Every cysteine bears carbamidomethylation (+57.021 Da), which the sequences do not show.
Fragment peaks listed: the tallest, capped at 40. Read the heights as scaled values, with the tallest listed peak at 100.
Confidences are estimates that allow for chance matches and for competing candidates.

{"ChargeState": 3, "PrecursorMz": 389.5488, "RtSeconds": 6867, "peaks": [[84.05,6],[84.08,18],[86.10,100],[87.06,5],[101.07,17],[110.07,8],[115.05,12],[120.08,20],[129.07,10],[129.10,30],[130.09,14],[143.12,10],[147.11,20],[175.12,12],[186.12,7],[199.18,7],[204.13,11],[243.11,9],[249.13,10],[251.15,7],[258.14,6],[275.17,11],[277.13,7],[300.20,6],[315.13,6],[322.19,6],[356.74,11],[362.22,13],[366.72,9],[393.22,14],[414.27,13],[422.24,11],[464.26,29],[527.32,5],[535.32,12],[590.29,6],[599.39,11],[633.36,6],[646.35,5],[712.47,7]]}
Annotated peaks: y1 +R at 175.12, y2 +F at 322.19, y3 +A at 393.22, y4 +A at 464.26, b5 at 590.29, imm Q-NH3 at 84.05, imm K-NH3 at 84.08, imm L/I at 86.10, imm Q at 101.07, imm F at 120.08
Peptide call: FKQDALAAFR [near certain, 99%]
Error: +0.2 ppm
Backbone bonds with an ion: 5 of 9
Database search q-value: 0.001
Residues whose order the peaks leave open: F1-A5

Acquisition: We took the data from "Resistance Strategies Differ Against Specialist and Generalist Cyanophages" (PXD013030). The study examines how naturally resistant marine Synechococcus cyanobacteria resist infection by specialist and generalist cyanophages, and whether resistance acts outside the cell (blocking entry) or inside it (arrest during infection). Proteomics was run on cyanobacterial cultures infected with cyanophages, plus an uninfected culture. Enzyme: trypsin. Fragmentation: HCD; instrument: Q Exactive.